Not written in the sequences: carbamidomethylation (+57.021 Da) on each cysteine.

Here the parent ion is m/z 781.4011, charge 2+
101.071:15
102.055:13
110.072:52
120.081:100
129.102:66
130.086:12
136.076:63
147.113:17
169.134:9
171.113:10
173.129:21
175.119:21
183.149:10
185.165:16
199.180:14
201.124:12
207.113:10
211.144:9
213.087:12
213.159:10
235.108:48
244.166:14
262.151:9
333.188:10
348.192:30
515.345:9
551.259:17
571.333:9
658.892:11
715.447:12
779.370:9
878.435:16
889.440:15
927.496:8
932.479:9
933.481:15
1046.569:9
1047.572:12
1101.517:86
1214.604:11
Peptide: YAILPDGEVVGDSAR [80%]
Fragment assignments: imm. E = 102.055; imm. Y = 136.076; y_1 = 175.119; a_2 = 207.113; b_2 = 235.108; y_3 = 333.188; b_3 = 348.192; y_11^2 = 551.259; y_9 = 889.440; y_11 = 1101.517; y_12 = 1214.604

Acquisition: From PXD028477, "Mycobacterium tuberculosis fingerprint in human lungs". The study covers Homo sapiens and Mycobacterium tuberculosis H37Rv. Proof-of-concept study testing whether pulmonary tuberculosis can be diagnosed from exhaled breath condensate (EBC) by detecting Mycobacterium tuberculosis lipids, lipoarabinomannan and proteins. Label-free proteomics compared individual EBCs from smear-positive adult TB patients and culture- or smear-positive children with healthy adults, healthy children and adults with bacterial pneumonia, and followed some children during anti-TB treatment. Recorded for this sample: material: exhaled breath condensate; extract: total protein, trypsin digest. Proteins were proteolysed with trypsin. Acquired on Q Exactive HF-X.